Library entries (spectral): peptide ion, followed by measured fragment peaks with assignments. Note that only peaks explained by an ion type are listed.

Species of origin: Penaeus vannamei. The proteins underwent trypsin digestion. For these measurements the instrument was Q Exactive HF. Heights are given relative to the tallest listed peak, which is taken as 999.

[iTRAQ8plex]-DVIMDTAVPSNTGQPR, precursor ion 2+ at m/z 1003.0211
Mz = 175.119; int = 85; label = y1 / Mz = 255.145; int = 75; label = y2-NH3 / Mz = 272.171; int = 93; label = y2 / Mz = 420.235; int = 999; label = b1 / Mz = 457.258; int = 32; label = y4 / Mz = 491.310; int = 110; label = a2
Mz = 519.304; int = 464; label = b2 / Mz = 558.299; int = 34; label = y5 / Mz = 585.263; int = 71; label = int PSNTGQ / Mz = 604.401; int = 61; label = a3 / Mz = 632.389; int = 283; label = b3 / Mz = 763.429; int = 86; label = b4
Mz = 839.403; int = 69; label = y8-NH3 / Mz = 856.427; int = 459; label = y8 / Mz = 878.458; int = 210; label = b5 / Mz = 955.495; int = 90; label = y9 / Mz = 961.498; int = 31; label = b6-H2O / Mz = 979.505; int = 54; label = b6
Mz = 994.012; int = 37; label = precursor-H2O++ / Mz = 994.509; int = 61; label = precursor-NH3++ / Mz = 1026.535; int = 74; label = y10 / Mz = 1032.528; int = 38; label = b7-H2O / Mz = 1050.540; int = 134; label = b7 / Mz = 1127.580; int = 301; label = y11
Mz = 1149.609; int = 136; label = b8 / Mz = 1242.609; int = 121; label = y12 / Mz = 1373.645; int = 200; label = y13 / Mz = 1486.737; int = 132; label = y14 / Mz = 1585.801; int = 118; label = y15
Posterior probability: 0.99